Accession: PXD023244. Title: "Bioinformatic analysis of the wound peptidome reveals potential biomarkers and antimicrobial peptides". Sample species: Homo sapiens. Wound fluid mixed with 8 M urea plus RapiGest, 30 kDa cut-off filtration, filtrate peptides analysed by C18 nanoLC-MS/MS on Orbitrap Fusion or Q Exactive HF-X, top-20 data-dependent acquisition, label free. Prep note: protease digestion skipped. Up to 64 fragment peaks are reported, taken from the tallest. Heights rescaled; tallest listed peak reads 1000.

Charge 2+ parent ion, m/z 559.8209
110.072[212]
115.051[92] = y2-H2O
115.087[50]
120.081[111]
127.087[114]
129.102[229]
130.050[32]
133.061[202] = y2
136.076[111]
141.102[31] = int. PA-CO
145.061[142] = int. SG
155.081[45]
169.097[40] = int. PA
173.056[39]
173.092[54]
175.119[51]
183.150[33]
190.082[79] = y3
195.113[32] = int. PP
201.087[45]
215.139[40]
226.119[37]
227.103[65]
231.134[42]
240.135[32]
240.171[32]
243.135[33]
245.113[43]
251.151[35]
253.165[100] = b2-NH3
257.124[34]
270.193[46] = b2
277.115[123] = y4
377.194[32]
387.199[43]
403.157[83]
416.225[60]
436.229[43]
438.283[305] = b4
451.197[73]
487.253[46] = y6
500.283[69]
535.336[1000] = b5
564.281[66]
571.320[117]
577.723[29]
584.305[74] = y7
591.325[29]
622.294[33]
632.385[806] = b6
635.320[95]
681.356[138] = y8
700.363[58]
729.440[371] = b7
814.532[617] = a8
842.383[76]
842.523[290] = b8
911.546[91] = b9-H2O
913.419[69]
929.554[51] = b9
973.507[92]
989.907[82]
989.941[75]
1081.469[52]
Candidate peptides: {"LRPAPPPISGGG": "99%"}
Elemental formula: C50H83N15O14
Monoisotopic mass: 1117.6244 Da
Precursor mass error: +2.5 ppm
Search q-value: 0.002
Protein: Fibrinogen beta chain (FGB, P02675)
Organism: Homo sapiens
Order taken from the database: L1-R2, P3-A4